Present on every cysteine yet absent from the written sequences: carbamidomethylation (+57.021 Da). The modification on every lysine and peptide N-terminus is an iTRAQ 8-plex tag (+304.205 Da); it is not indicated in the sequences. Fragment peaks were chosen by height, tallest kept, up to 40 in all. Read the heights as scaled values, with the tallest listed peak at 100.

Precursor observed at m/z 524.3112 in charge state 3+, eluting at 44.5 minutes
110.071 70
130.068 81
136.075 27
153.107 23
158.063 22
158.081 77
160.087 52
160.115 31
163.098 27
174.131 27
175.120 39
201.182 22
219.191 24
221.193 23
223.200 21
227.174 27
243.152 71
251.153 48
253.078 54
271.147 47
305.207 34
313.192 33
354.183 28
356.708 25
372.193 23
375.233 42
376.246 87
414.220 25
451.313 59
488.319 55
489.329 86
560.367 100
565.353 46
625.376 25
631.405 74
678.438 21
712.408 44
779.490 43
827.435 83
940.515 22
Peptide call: ALAALN[Deamidated]SHLLSR [99%]
Modifications: deamidation on N6; Precursor mass error: -1.8 ppm; Share of listed intensity explained: 47%; Taxon: Penaeus vannamei; Observed mass: 1569.912 Da
Annotation:
| m/z | ion |
|---|---|
| 175.120 | y1 |
| 375.233 | y3 |
| 488.319 | y4 |
| 625.376 | y5 |
| 313.192 | y5^2+ |
| 712.408 | y6 |
| 356.708 | y6^2+ |
| 827.435 | y7 |
| 414.220 | y7^2+ |
| 940.515 | y8 |
| 376.246 | b1 |
| 489.329 | b2 |
| 560.367 | b3 |
| 631.405 | b4 |
| 227.174 | internal LL |
| 110.071 | immonium H |

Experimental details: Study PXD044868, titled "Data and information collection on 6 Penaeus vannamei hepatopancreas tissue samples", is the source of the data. The sample originates from Penaeus vannamei. The sample: material: hepatopancreas; treatment: white spot syndrome virus infection; time: 12 h post infection. Proteins were proteolysed with trypsin. The spectra were recorded on Q Exactive HF.